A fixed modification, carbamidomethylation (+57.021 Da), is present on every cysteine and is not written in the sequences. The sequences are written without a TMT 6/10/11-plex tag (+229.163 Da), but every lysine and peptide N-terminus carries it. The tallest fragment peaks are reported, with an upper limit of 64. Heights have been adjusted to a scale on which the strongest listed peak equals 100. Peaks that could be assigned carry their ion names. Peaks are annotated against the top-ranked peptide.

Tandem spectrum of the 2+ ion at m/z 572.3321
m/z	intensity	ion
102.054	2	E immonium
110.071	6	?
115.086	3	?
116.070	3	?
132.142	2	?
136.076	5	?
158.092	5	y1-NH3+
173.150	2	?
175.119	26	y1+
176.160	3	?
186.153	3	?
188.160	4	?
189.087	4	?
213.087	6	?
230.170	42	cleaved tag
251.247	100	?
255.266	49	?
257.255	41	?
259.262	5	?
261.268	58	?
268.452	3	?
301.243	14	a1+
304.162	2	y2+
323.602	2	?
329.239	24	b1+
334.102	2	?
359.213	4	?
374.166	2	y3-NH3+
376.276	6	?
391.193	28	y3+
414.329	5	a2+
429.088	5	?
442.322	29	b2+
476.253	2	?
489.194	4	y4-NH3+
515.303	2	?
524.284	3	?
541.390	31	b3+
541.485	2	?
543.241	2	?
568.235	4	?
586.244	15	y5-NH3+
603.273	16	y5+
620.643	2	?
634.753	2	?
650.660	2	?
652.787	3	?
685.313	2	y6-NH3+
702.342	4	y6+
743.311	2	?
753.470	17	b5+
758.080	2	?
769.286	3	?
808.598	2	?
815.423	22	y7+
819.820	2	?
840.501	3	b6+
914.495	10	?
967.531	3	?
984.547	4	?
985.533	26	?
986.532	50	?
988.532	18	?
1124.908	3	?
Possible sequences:
1. VIVPDSER [99%]
Elemental formula: C47[13C]4H87N12[15N]O16
Bonds covered: 6 of 7
Neutral mass: 1142.650 Da
Residues whose order the peaks leave open: P4-D5

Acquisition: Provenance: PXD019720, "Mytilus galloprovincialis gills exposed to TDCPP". Organism of origin: Mytilus galloprovincialis. Recorded for this sample: run type: fraction series; material: gills; mixed conditions: control, solvent control (acetone) and TDCPP 10 µg/L at 7 and 28 days; extract: high pH reversed-phase peptide fraction; fraction: fraction 3. Peptides were produced with trypsin as the protease. Mass spectrometer: LTQ Orbitrap Elite.